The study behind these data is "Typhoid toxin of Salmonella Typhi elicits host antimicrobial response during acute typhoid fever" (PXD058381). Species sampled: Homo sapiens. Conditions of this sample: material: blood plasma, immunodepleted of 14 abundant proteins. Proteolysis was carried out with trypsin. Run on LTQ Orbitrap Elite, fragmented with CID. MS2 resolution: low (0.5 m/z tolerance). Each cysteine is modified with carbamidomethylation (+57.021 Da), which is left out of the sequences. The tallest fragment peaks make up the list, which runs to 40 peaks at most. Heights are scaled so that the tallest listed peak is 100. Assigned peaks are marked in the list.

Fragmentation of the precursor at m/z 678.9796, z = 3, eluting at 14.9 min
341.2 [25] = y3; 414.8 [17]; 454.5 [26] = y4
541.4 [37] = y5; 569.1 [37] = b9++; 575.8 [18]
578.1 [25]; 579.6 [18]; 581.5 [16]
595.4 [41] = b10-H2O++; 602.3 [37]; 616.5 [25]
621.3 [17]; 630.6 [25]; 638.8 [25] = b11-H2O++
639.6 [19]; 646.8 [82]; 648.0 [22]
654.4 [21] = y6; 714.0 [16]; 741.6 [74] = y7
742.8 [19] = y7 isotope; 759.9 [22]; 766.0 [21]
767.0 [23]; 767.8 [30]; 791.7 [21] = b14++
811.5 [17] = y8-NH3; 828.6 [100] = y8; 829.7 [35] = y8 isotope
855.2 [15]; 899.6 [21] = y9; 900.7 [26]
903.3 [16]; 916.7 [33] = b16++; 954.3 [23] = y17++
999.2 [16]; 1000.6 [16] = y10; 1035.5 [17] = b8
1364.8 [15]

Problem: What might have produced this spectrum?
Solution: KAEQCCEETASSISLHGK
Confidence: 99%
Not ruled out: none